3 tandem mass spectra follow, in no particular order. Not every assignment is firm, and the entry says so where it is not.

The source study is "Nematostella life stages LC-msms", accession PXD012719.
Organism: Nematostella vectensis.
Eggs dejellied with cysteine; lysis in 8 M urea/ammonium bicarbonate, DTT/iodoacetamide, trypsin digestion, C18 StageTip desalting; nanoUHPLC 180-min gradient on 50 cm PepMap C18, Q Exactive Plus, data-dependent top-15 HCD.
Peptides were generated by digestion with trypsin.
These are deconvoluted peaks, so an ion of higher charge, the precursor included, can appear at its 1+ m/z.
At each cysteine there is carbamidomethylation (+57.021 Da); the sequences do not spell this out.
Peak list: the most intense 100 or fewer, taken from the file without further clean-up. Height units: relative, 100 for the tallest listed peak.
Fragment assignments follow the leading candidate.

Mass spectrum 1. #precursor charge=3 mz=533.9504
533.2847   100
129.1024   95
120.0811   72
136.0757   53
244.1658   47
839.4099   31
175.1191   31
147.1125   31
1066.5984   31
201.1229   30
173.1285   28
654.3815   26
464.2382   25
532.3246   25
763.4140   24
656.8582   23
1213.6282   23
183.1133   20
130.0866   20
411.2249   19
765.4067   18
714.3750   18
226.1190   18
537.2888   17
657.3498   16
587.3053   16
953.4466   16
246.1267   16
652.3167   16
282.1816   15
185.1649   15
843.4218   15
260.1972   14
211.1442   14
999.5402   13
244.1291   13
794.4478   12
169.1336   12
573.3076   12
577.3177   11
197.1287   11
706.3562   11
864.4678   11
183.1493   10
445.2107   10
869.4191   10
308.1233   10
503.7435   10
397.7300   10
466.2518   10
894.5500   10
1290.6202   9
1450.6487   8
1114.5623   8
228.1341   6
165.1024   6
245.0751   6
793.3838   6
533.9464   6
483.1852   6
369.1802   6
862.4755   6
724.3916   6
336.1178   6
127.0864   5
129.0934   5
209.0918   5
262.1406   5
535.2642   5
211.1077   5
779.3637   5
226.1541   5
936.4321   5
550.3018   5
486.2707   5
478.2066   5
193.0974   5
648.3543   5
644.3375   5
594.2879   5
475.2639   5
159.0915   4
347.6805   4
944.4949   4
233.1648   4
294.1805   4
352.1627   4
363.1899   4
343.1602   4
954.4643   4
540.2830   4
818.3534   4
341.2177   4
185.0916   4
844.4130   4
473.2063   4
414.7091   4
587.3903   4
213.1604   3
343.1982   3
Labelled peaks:
y1 +K	147.1125
y2 +I	260.1972
y7	794.4478
y7 2+	397.7300
y10 2+ +DYD	594.2879
b2 +LS	201.1229
y1-H2O	129.1024
y1-NH3	130.0866
b2-H2O	183.1133
a2	173.1285
precursor 3+	533.9464
Imm-Y	136.0757
Assignment: LSIVDYDPGKHDIK [80%] / none of these [20%]

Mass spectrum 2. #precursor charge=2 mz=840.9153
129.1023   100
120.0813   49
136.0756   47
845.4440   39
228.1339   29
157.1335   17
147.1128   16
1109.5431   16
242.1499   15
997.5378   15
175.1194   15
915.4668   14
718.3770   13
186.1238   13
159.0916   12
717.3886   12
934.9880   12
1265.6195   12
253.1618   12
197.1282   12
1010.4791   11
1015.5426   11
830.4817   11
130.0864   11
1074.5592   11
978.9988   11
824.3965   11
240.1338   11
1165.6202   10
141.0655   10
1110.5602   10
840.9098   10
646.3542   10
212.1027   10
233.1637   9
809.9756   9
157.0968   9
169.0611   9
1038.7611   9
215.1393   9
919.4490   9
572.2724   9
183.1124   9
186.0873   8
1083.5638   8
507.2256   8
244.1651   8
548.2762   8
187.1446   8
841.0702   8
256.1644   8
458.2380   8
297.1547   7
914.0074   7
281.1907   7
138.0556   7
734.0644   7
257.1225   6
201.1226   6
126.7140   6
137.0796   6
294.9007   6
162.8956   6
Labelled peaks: no assignments
Assignment: unidentified

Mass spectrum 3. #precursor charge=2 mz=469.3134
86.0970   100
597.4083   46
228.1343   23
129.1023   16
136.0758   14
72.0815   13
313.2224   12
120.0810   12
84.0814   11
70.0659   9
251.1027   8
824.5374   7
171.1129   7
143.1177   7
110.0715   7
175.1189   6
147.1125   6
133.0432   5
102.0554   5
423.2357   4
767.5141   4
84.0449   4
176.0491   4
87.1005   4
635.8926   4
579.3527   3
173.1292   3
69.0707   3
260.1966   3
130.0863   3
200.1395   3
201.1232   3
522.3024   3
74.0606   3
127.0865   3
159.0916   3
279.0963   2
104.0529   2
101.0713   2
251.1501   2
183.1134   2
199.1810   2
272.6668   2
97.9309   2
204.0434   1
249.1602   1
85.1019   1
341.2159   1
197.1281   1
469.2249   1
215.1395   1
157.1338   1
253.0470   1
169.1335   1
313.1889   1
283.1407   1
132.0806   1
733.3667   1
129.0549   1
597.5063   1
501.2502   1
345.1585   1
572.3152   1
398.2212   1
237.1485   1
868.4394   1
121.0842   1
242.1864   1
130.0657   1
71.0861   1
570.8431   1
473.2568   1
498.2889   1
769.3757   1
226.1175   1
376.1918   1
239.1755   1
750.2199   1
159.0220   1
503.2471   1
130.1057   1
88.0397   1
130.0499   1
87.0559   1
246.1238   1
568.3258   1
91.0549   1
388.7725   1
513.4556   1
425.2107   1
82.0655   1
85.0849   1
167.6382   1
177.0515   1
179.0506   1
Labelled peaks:
y1 +R	175.1189
y5	597.4083
y7 +GL	767.5141
y8 +G	824.5374
b2 +IG	171.1129
b3 +G	228.1343
b4 +L	341.2159
a2	143.1177
a3	200.1395
a4	313.2224
internal PV-CO	169.1335
internal PV	197.1281
Imm-P	70.0659
Imm-V	72.0815
Imm-L/I	86.0970
Imm-L/I iso1	87.1005
Assignment: IGGLPVLLR [50%] / none of these [50%]